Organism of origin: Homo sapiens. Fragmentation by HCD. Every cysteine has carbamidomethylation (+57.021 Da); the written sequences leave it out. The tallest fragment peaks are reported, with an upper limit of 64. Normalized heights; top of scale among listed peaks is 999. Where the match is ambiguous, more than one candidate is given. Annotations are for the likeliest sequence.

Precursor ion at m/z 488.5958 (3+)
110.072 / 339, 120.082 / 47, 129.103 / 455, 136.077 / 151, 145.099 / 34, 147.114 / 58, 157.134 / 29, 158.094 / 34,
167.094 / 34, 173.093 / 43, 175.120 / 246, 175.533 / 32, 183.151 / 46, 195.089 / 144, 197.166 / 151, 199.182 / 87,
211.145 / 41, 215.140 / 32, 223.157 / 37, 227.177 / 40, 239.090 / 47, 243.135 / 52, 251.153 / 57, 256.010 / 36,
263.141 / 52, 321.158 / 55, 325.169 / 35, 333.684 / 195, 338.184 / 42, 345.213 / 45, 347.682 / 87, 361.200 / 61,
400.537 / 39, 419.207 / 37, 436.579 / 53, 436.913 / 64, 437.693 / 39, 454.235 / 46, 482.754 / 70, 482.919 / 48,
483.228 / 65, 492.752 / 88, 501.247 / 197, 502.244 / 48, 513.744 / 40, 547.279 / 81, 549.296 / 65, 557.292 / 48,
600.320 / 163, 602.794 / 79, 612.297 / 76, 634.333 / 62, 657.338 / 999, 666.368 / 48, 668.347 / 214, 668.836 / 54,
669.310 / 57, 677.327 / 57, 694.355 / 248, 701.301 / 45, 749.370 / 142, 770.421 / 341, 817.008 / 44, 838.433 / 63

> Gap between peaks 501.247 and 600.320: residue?
With a residue mass of 99.068, valine (V) matches the gap of 99.073.

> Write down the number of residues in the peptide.
12 amino acid residues.

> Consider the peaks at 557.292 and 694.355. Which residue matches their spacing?
gap=137.063; residue=histidine (H); residue mass=137.059

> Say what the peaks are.
175.120: y1 +R
338.184: y2 +Y
501.247: y3 +Y
600.320: y4 +V
657.338: y5 +G
770.421: y6 +I
482.754: y8^2+ +GH
547.279: y9^2+ +E
668.347: y11^2+ +IE
557.292: b5
694.355: b6 +H
347.682: b6^2+
158.094: y1-NH3
321.158: y2-NH3
602.794: y10-H2O^2+
677.327: b6-NH3
482.919: precursor-NH3^3+
167.094: int GH-CO
195.089: int GH
215.140: int IE-CO
223.157: int HI-CO
243.135: int IE
251.153: int HI
263.141: int VY
483.228: int GVYY
110.072: imm H
136.077: imm Y

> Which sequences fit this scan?
KIEEGHIGVYYR
Confidence in the match: high
Lower-ranked matches: none

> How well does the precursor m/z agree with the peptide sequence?
From the calculated m/z, 488.5929, an error of +5.9 ppm follows.